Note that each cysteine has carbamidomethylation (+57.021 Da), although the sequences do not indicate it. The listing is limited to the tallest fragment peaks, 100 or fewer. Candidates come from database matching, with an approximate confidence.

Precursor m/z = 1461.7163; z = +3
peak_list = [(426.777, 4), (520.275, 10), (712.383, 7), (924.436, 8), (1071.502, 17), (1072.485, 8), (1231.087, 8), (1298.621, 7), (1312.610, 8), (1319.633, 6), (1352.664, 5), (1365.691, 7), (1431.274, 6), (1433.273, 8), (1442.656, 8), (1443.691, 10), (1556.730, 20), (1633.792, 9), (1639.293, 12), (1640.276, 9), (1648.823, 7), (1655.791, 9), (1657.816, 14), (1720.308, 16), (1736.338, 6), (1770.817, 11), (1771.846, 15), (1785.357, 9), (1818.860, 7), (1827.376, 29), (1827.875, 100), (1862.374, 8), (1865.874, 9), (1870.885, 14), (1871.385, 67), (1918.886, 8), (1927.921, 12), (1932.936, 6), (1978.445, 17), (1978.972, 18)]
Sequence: ESIVTLSPSGFSTNNLIYKWDLFDVNGSNIFTSSEPEFK, highly likely
Modifications: none | Calculated monoisotopic mass: 4382.1271 Da | Explained intensity: 50% | Bonds covered: 10 of 38 | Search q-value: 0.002 | Source protein: PKD domain containing protein (Fjoh_0603, A5FMD3) | Residues: 242-280 | Species: Flavobacterium johnsoniae | Observed mass: 4382.127 Da | Order not fixed by the main ion series: E1-L6, P8-F23, G27-S28, N29-I30, T32-E35, P36-K39
Annotated peaks: 520.28 (y4), 712.38 (b7-18), 924.44 (y8), 1071.50 (y9), 1298.62 (y11), 1442.66 (y13), 1556.73 (y14), 1655.79 (y15), 1770.82 (y16), 1771.85 (b32-18^2), 1818.86 (y32-17^2), 1827.38 (y32^2), 1827.88 (y32^2 M+1), 1862.37 (y33-17^2), 1870.89 (y33^2), 1918.89 (y34-17^2)

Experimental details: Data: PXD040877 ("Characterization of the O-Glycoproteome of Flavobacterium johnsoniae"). The biological source of the sample is Flavobacterium johnsoniae UW101. Experimental condition: strain: UW101; extract: SDS-PAGE gel bands, trypsin digest. The digest was prepared with trypsin. The mass spectrometer was Orbitrap Fusion Lumos.